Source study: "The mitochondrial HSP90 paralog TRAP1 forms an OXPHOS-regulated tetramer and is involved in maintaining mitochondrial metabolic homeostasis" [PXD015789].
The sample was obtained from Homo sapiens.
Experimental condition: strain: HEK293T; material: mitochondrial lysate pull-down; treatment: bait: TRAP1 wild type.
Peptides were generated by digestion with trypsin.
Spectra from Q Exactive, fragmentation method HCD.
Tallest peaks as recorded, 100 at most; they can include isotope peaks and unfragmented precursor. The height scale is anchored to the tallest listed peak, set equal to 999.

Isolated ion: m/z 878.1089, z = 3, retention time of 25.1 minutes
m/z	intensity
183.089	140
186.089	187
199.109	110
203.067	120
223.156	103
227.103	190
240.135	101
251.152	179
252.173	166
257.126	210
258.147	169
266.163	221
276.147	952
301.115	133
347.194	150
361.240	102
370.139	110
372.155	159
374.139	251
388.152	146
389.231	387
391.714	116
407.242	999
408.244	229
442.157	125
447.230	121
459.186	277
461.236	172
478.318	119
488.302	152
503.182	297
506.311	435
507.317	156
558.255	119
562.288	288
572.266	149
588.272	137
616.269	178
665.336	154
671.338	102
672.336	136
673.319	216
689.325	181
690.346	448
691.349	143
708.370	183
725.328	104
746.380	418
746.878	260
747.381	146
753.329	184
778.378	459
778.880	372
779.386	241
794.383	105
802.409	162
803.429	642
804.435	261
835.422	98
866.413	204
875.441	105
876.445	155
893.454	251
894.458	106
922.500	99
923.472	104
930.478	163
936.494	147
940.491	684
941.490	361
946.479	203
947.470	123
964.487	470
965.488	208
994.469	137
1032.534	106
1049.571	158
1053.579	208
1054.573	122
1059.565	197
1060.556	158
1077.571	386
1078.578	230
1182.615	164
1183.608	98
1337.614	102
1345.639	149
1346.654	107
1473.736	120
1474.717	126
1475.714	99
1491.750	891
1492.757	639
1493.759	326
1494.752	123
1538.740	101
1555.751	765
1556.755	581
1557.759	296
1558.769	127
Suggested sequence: HK[+27.9949]LVSDGQALPEM[+15.9949]EIHLQTNAEK, 60%; or [+27.9949]-HKLVSDGQALPEM[+15.9949]EIHLQTNAEK, 10%; or HKLVS[+27.9949]DGQALPEM[+15.9949]EIHLQTNAEK, 10%; or something unlisted, 20%
These differ only in where the modification sits.
Peak identities (first sequence): 347.194 -> y3 +AEK; 461.236 -> y4 +N; 562.288 -> y5 +T; 690.346 -> y6 +Q; 803.429 -> y7 +L; 940.491 -> y8 +H; 1053.579 -> y9 +I; 1182.615 -> y10 +E; 665.336 -> y11^2 +M[+15.9949]; 1555.751 -> y13 +PE; 778.378 -> y13^2; 407.242 -> b3 +HK[+27.9949]L; 506.311 -> b4 +V; 708.370 -> b6 +SD; 893.454 -> b8 +GQ; 447.230 -> b8^2; 964.487 -> b9 +A; 1077.571 -> b10 +L; 258.147 -> y2-H2O; 672.336 -> y6-H2O; 673.319 -> y6-NH3; 923.472 -> y8-NH3; 1491.750 -> y13-CH4SO; 1538.740 -> y13-NH3; 746.380 -> y13-CH4SO^2; 276.147 -> b2-H2O; 389.231 -> b3-H2O; 488.302 -> b4-H2O; 875.441 -> b8-H2O; 946.479 -> b9-H2O; 947.470 -> b9-NH3; 1059.565 -> b10-H2O; 266.163 -> a2; 478.318 -> a4; 936.494 -> a9; 186.089 -> GQ internal; 199.109 -> PE-CO internal; 203.067 -> SD internal; 223.156 -> IH-CO internal; 227.103 -> PE internal; 251.152 -> IH internal; 257.126 -> GQA internal; 301.115 -> DGQ internal; 372.155 -> DGQA internal; 374.139 -> PEM[+15.9949] internal; 388.152 -> SDGQ internal; 503.182 -> PEM[+15.9949]E internal; 616.269 -> PEM[+15.9949]EI internal; 753.329 -> PEM[+15.9949]EIH internal; 408.244 -> b3 isotope; 507.317 -> b4 isotope; 691.349 -> y6 isotope; 746.878 -> y13-CH4SO^2 isotope; 747.381 -> y13-CH4SO^2 2nd isotope; 778.880 -> y13^2 isotope; 779.386 -> y13^2 2nd isotope; 804.435 -> y7 isotope; 894.458 -> b8 isotope; 941.490 -> y8 isotope; 965.488 -> b9 isotope; 1078.578 -> b10 isotope; 1183.608 -> y10 isotope; 1492.757 -> y13-CH4SO isotope; 1493.759 -> y13-CH4SO 2nd isotope; 1494.752 -> y13-CH4SO 3rd isotope; 1556.755 -> y13 isotope; 1557.759 -> y13 2nd isotope; 1558.769 -> y13 3rd isotope